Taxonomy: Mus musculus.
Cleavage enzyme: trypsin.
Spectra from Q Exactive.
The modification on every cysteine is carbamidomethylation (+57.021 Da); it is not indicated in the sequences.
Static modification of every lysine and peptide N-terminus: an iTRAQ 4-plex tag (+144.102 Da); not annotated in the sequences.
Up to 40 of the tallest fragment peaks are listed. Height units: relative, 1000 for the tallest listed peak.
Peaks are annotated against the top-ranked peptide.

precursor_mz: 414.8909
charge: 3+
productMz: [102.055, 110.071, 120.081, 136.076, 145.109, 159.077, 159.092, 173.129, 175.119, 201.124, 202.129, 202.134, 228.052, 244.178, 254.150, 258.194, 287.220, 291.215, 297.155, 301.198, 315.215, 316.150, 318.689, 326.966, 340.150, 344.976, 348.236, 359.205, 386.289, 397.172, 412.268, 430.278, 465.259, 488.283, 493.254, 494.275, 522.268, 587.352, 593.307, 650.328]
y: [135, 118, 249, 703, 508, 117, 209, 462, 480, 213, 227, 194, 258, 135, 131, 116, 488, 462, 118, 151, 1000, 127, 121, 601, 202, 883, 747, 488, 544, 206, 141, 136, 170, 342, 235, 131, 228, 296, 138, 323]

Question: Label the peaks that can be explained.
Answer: 175.119 [y1 +R], 488.283 [y4 +ALE], 587.352 [y5 +V], 493.254 [b3 +NSF], 465.259 [a3], 102.055 [imm. E], 120.081 [imm. F], 136.076 [imm. Y], 145.109 [tag ion]

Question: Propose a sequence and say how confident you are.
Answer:
1) NSFYVALER, 0.95

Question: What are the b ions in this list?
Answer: b3.

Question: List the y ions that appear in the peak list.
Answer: y1, y4 and y5.

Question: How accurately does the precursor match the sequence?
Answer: We calculate m/z 414.8915, so the error is -1.4 ppm.